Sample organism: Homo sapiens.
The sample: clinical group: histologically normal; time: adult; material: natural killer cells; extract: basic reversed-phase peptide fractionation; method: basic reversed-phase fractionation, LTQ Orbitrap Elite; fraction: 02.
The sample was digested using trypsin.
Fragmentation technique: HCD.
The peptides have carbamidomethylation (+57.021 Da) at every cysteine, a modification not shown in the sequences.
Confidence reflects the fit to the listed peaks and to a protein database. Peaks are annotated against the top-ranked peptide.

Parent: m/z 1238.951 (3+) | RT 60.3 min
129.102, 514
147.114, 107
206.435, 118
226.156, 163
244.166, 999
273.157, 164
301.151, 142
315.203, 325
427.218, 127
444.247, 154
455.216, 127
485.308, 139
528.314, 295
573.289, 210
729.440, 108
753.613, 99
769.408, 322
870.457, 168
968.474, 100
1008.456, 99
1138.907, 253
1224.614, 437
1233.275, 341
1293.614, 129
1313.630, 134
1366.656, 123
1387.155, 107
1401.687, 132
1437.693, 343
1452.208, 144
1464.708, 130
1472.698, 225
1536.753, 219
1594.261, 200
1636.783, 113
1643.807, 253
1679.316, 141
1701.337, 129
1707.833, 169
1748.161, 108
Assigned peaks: {"y1 +K": 147.11, "y2 +P": 244.17, "y3 +A": 315.20, "y4 +E": 444.25, "y5 +E": 573.29, "y7 +PV": 769.41, "y8 +T": 870.46, "y26^2": 1472.70, "y27^2 +K": 1536.75, "y28^2 +D": 1594.26, "y29^2 +V": 1643.81, "y30^3 +K": 1138.91, "b3 +[Carbamyl]-TGV": 301.15, "b5 +KV": 528.31, "b24^2": 1366.66, "y1-18": 129.10, "y2-18": 226.16, "y4-17": 427.22, "b26-18^2": 1464.71, "a3": 273.16, "precursor-17^3": 1233.28, "int. PVEE": 455.22}
Call: [Carbamyl]-TGVKVDKATFMVGSYGPRPEEYEFLTPVEEAPK
How sure: 90%
Could also be: -
Bond coverage: 13 of 32 | From protein: Rho GDP-dissociation inhibitor 2 (ARHGDIB, P52566) | Species: Homo sapiens | Precursor neutral mass: 3713.831 Da